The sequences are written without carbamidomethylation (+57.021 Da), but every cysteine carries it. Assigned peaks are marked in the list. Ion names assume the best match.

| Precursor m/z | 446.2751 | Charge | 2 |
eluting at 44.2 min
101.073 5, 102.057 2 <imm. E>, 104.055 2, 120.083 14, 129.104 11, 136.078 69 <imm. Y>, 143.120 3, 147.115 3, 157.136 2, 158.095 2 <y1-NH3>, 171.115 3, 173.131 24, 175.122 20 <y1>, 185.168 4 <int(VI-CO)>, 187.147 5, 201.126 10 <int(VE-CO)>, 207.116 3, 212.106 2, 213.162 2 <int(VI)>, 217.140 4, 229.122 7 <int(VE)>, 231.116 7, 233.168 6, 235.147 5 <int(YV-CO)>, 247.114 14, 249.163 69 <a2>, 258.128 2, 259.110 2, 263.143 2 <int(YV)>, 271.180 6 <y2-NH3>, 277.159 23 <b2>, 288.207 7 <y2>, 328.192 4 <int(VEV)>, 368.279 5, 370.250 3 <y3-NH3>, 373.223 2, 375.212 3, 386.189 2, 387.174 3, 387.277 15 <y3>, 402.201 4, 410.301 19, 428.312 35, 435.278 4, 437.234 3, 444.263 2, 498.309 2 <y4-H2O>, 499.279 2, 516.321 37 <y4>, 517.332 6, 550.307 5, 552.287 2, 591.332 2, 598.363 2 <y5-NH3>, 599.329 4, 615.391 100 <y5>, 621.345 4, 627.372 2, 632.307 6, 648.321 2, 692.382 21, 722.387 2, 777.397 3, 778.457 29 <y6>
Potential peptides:
1. LYVEVIR (confidence 99%)
PTMs: none
Error: +14.7 ppm
Matched intensity: 62%
Cleavages seen: 6 of 6
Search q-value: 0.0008
Protein match: Valine--tRNA ligase (valS, A0A291C1F8)
Position in protein: 727-733
Organism: Brochothrix thermosphacta
Neutral mass: 890.536 Da
Stretches of unproven order: none

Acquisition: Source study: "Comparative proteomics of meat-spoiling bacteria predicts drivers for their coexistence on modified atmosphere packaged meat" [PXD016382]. Experimental condition: material: bacterial cells; medium: meat simulation medium; time: exponential growth phase. Cleavage enzyme: trypsin. MS instrument: Q Exactive HF-X | fragmentation: HCD.